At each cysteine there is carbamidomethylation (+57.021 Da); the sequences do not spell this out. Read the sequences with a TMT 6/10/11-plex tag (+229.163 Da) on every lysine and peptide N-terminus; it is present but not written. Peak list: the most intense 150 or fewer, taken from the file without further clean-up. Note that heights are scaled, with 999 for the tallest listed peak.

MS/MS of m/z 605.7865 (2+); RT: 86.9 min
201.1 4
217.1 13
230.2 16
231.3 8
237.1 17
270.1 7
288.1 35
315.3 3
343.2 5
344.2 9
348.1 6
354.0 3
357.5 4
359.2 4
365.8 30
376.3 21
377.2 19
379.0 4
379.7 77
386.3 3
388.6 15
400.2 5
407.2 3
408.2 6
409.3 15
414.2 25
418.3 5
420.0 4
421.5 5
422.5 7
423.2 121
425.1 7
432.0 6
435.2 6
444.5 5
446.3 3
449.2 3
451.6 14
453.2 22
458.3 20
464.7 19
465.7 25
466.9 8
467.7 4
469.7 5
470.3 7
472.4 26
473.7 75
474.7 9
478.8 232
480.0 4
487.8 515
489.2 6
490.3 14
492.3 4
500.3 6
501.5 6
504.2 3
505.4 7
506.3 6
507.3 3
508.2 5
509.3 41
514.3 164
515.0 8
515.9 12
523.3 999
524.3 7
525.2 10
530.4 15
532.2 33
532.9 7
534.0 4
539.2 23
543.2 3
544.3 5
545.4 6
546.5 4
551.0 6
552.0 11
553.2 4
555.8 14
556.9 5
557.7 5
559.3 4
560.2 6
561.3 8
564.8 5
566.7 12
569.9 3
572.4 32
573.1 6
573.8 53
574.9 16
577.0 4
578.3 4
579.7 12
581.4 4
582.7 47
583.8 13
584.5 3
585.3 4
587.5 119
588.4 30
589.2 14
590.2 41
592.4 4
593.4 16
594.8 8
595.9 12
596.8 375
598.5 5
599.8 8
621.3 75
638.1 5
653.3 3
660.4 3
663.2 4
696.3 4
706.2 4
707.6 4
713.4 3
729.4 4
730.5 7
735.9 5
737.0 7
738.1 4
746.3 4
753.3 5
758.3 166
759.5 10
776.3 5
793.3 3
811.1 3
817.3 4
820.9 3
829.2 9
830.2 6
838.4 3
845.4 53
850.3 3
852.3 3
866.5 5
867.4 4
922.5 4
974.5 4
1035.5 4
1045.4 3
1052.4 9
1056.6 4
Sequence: NNYHSEAF - almost certain
Mods: only the fixed ones
Calculated mass: 1209.5617 Da
Matched intensity: 67%
Peptide ends: one end was not made by the enzyme
Fragment annotation:
379.7  b4++
423.2  b5++
453.2  y4
458.3  b2
478.8  b6-H2O++
487.8  b6++
514.3  b7-H2O++
523.3  b7++
590.2  y5
596.8  precursor-H2O++
621.3  b3
758.3  b4
759.5  b4 isotope
845.4  b5

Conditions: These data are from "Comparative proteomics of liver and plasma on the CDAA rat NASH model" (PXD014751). Sample organism: Rattus norvegicus. The sample: strain: Han Wistar (RjHan:WI); time: 12 weeks on diet; diet: CDAA and CSAA animals mixed in one TMT plex. Digested with trypsin. Mass spectrometer: Orbitrap Fusion Lumos. Fragmentation method: CID. Low-resolution MS/MS; allow 0.5 m/z on fragment masses.